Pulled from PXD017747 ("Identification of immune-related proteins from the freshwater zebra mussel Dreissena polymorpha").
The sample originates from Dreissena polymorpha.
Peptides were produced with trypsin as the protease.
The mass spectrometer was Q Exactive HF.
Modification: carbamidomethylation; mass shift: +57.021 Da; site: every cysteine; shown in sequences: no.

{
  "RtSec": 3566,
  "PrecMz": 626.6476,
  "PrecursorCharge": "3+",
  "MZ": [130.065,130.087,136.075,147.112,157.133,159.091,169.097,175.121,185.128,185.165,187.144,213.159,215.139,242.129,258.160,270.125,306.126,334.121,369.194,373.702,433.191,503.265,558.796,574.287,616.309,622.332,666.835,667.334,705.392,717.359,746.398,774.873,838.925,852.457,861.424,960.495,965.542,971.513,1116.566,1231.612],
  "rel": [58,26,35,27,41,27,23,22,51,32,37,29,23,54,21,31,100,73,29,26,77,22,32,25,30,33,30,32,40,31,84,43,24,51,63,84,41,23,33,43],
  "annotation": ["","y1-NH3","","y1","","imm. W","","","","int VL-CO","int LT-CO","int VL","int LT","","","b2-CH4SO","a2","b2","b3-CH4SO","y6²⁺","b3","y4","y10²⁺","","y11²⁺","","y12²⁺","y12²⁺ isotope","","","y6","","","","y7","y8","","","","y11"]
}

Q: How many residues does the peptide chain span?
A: The peptide has 16 residues.

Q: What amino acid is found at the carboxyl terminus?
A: Lysine (K)

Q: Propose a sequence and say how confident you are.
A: M(ox)WVLTN(deam)GVVDSRPCVK (85%); else MW(ox)VLTN(deam)GVVDSRPCVK (10%)
The site of the modification is ambiguous.

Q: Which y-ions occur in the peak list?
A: y1, y4, y6, y7, y8, y10, y11 and y12.

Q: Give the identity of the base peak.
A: m/z 306.126 is a2: the first 2 residues (MW), charge 1+, minus CO.

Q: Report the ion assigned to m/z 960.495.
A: The ion observed at m/z 960.495 is y8. It represents the last 8 residues (VDSRPCVK), charge 1+.